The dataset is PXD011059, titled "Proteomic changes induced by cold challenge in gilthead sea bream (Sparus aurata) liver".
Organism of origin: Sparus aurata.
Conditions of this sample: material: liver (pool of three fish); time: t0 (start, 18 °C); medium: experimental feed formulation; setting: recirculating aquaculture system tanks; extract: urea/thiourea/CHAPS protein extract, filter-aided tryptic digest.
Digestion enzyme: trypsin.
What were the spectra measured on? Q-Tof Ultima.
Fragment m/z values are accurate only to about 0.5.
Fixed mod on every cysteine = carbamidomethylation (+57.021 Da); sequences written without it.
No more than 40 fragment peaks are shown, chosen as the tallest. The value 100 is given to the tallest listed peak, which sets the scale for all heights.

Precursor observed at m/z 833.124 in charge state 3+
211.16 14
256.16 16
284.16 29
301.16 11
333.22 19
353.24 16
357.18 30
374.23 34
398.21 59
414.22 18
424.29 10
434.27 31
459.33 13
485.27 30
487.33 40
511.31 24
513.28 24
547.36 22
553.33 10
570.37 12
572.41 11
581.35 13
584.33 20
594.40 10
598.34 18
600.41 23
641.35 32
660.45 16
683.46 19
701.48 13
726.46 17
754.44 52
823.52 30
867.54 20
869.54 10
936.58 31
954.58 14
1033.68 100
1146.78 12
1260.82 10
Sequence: CPVGVAGLISPWNLPLYLLTWK [confident, 99%]
Modifications: only the fixed ones; Chemical formula: C121H185N27O28S; Explained intensity: 56%; Bond coverage: 17 of 21; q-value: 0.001; Source protein: 2-aminomuconic semialdehyde dehydrogenase (ALDH8A1, A0A671W9X5); Taxon: Sparus aurata
Peak identities: 1033.68 -> y8 | 754.44 -> b8 | 641.35 -> b7 | 936.58 -> y7 | 434.27 -> y3 | 823.52 -> y6 | 357.18 -> b3 | 485.27 -> a5 | 513.28 -> b5 | 547.36 -> y4 | 867.54 -> b9 | 584.33 -> b6 | 333.22 -> y2 | 414.22 -> b4 | 726.46 -> a8 | 660.45 -> y5 | 954.58 -> b10 | 1146.78 -> y9 | 1260.82 -> y10